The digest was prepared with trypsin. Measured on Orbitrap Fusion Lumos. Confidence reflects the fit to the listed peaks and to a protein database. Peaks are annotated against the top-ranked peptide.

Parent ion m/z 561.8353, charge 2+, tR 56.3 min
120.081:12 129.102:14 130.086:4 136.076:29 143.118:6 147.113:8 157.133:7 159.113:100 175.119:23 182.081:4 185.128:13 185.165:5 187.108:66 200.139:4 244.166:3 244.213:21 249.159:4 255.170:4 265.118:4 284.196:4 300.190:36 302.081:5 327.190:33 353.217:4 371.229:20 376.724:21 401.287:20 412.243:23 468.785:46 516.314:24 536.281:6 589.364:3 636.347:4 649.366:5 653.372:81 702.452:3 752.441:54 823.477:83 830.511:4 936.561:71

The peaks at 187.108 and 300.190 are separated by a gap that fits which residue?
A residue mass of 113.084, that of leucine or isoleucine (L/I), matches the observed gap of 113.082.

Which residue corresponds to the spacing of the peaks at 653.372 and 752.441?
Gap of 99.069 observed, consistent with residue mass 99.068 for valine (V).

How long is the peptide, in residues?
Residue count: 10.

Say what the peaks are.
175.119 [y1]; 401.287 [y3]; 516.314 [y4]; 653.372 [y5]; 327.190 [y5^2]; 752.441 [y6]; 376.724 [y6^2]; 823.477 [y7]; 412.243 [y7^2]; 936.561 [y8]; 468.785 [y8^2]; 187.108 [b2]; 300.190 [b3]; 371.229 [b4]; 636.347 [y5-NH3]; 353.217 [b4-H2O]; 159.113 [a2]; 157.133 [internal LA-CO]; 185.128 [internal LA]; 284.196 [internal VLA]

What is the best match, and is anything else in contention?
SVLAVHDLIR
Confidence: 99%
Alternative assignments: nothing close

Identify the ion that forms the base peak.
You are looking at a2 at m/z 159.113, which corresponds to the first 2 residues (SV), charge 1+, minus CO.

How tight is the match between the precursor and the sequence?
The calculated m/z equals 561.8351; accordingly, the error equals +0.3 ppm.

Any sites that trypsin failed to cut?
None.

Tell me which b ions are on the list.
b2, b3 and b4.